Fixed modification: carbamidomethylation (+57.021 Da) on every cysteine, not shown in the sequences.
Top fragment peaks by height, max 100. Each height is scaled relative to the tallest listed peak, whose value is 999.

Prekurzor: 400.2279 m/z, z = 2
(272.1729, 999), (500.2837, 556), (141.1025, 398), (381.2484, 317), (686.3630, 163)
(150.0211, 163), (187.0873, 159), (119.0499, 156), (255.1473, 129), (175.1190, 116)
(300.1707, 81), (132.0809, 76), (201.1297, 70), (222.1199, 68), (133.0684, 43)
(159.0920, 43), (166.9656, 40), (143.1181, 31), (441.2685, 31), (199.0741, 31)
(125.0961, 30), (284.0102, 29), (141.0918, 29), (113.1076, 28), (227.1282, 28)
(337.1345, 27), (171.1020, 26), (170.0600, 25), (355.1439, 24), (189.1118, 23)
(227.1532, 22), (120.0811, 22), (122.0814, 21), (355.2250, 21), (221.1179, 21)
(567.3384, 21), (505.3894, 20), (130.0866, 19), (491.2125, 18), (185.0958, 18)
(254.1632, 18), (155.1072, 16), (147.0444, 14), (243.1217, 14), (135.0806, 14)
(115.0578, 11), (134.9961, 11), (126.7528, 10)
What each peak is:
* 272.1729 = y2
* 500.2837 = y4
* 686.3630 = y5
* 255.1473 = y2-NH3
* 175.1190 = y1
* 300.1707 = b2
* 159.0920 = imm W
* 254.1632 = y2-H2O
Likeliest peptide: LWVEPR
Confidence in the match: high
Also possible: none
Formula: C38H58N10O9 | Monoisotopic mass: 798.4388 Da | Protein's organism: Homo sapiens

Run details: The material is from Homo sapiens. Digest: trypsin. Fragmentation by HCD.